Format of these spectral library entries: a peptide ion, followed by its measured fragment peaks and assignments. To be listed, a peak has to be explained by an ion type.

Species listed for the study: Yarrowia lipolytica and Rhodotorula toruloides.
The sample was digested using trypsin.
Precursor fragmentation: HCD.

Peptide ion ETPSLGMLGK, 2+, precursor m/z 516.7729
802.448 : 45 = y_8+
784.437 : 2 = y_8-H2O+
705.396 : 19 = y_7+
687.386 : 1 = y_7-H2O+
618.364 : 10 = y_6+
599.322 : 2 = PSLGML internal
567.282 : 3 = b_6-H2O+
505.280 : 21 = y_5+
486.240 : 2 = PSLGM internal
452.252 : 2 = y_9++
448.258 : 2 = y_4+
401.728 : 100 = y_8++
397.172 : 3 = b_4-H2O+
392.724 : 2 = y_8-H2O++
317.218 : 5 = y_3+
231.097 : 7 = b_2+
213.087 : 9 = b_2-H2O+
204.134 : 6 = y_2+
203.102 : 10 = a_2+
185.092 : 17 = PS internal
167.081 : 2 = PS-H2O internal
157.097 : 3 = PS-CO internal
147.113 : 2 = y_1+
129.102 : 2 = y_1-H2O+
Posterior probability: 99%

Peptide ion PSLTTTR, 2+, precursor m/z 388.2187
678.377 : 100 = y_6+
660.366 : 8 = y_6-H2O+
591.345 : 42 = y_5+
574.318 : 1 = y_5-NH3+
573.336 : 2 = y_5-H2O+
478.261 : 29 = y_4+
461.236 : 2 = y_4-NH3+
399.218 : 1 = b_4+
379.215 : 3 = precursor-H2O++
377.213 : 7 = y_3+
371.225 : 3 = a_4+
360.188 : 3 = y_3-NH3+
298.175 : 2 = b_3+
280.165 : 5 = b_3-H2O+
276.165 : 2 = y_2+
259.139 : 3 = y_2-NH3+
201.122 : 1 = SL internal
185.091 : 17 = b_2+
175.118 : 12 = y_1+
173.127 : 3 = SL-CO internal
167.080 : 8 = b_2-H2O+
158.092 : 2 = y_1-NH3+
157.096 : 21 = a_2+
Posterior probability: 99%

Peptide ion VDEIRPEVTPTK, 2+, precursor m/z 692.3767
1237.643 : 26 = b_11+
1209.644 : 9 = a_11+
1039.542 : 100 = b_9+
1021.530 : 20 = b_9-H2O+
1011.548 : 17 = a_9+
938.493 : 25 = b_8+
927.517 : 7 = y_8+
910.495 : 7 = y_8-NH3+
839.425 : 24 = b_7+
771.424 : 9 = y_7+
710.380 : 5 = b_6+
683.371 : 45 = precursor-H2O++
613.330 : 15 = b_5+
585.330 : 39 = y_10++
576.322 : 4 = y_10-H2O++
520.808 : 25 = y_9++
520.275 : 7 = b_9++
511.270 : 5 = b_9-H2O++
446.259 : 12 = y_4+
345.213 : 83 = y_3+
344.145 : 9 = b_3+
327.201 : 10 = y_3-H2O+
248.159 : 12 = y_2+
215.103 : 7 = b_2+
199.107 : 10 = TP internal
171.112 : 9 = TP-CO internal
147.112 : 34 = y_1+
130.086 : 15 = y_1-NH3+
129.102 : 21 = y_1-H2O+
Posterior probability: 99%

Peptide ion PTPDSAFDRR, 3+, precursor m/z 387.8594
866.411 : 3 = y_7+
849.386 : 8 = y_7-NH3+
751.383 : 3 = y_6+
734.355 : 6 = y_6-NH3+
733.369 : 3 = y_6-H2O+
647.327 : 3 = y_5-NH3+
633.251 : 9 = PDSAFD internal
593.316 : 2 = y_4+
576.290 : 6 = y_4-NH3+
532.759 : 22 = y_9++
523.757 : 3 = y_9-H2O++
482.235 : 100 = y_8++
473.722 : 6 = y_8-NH3++
473.231 : 7 = y_8-H2O++
433.709 : 18 = y_7++
429.221 : 2 = y_3-NH3+
425.199 : 3 = y_7-NH3++
376.195 : 72 = y_6++
371.158 : 2 = PDSA internal
332.679 : 3 = y_5++
331.219 : 21 = y_2+
321.825 : 9 = y_8+++
314.193 : 3 = y_2-NH3+
313.209 : 5 = y_2-H2O+
300.118 : 4 = PDS internal
297.160 : 2 = y_4++
213.086 : 9 = PD internal
199.107 : 15 = b_2+
185.092 : 5 = PD-CO internal
181.097 : 2 = b_2-H2O+
175.118 : 20 = y_1+
171.112 : 46 = a_2+
166.113 : 15 = y_2++
159.076 : 2 = SA internal
131.081 : 3 = SA-CO internal
120.080 : 3 = imm(F)
112.086 : 2 = imm(R-NH3)
Posterior probability: 99%

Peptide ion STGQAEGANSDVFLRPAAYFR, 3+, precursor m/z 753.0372
1123.610 : 1 = y_9-NH3+
1035.019 : 27 = y_19++
1026.511 : 5 = y_19-NH3++
1006.506 : 5 = y_18++
997.992 : 3 = y_18-NH3++
942.479 : 95 = y_17++
933.962 : 3 = y_17-NH3++
906.960 : 85 = y_16++
897.955 : 7 = y_16-H2O++
842.438 : 100 = y_15++
833.933 : 2 = y_15-NH3++
813.928 : 17 = y_14++
778.410 : 21 = y_13++
747.036 : 8 = precursor-H2O+++
724.379 : 3 = y_6+
721.387 : 7 = y_12++
690.352 : 2 = y_19+++
677.871 : 3 = y_11++
620.357 : 14 = y_10++
574.250 : 1 = b_6+
570.822 : 3 = y_9++
556.235 : 2 = b_6-H2O+
445.206 : 4 = b_5+
428.180 : 2 = b_5-NH3+
427.197 : 2 = b_5-H2O+
374.168 : 4 = b_4+
356.158 : 3 = b_4-H2O+
287.136 : 2 = TGQ internal
257.125 : 3 = GQA internal
228.099 : 3 = b_3-H2O+
201.086 : 1 = AE internal
189.087 : 10 = b_2+
186.088 : 6 = GQ internal
175.119 : 2 = y_1+
171.076 : 2 = b_2-H2O+
161.092 : 5 = a_2+
143.082 : 4 = AA internal
Posterior probability: 99%